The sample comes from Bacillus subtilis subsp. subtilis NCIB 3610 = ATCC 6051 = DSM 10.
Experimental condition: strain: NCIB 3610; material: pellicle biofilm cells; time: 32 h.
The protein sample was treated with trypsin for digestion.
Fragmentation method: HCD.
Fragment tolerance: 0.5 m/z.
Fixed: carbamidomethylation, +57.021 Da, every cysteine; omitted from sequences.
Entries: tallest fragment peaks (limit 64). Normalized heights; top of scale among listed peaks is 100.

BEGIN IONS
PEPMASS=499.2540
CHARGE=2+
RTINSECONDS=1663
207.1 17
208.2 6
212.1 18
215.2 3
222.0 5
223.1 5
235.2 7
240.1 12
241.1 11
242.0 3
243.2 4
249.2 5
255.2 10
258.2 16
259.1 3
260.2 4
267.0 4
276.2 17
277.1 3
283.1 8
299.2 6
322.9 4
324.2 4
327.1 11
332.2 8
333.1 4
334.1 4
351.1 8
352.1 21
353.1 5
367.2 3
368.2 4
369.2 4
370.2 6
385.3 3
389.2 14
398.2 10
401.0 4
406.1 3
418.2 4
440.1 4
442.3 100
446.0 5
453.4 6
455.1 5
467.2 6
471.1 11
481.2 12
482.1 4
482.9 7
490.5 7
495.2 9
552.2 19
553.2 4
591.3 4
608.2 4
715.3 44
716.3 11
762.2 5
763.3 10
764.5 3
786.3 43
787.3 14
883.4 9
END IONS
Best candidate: GGPAYYIEK
Match probability: 99%
Modifications: none; Theoretical neutral mass: 996.4916 Da; Intensity explained: 52%; Bonds covered: 7 of 8; Organism: Bacillus subtilis; Neutral mass: 996.493 Da
Assigned peaks: b3 = 212.1 | y2-H2O = 258.2 | y2 = 276.2 | b4 = 283.1 | y3 = 389.2 | y7(2+) = 442.3 | y8(2+) = 471.1 | y4 = 552.2 | y4 13C = 553.2 | b6-H2O = 591.3 | y5 = 715.3 | y5 13C = 716.3 | y6 = 786.3 | y6 13C = 787.3 | y7 = 883.4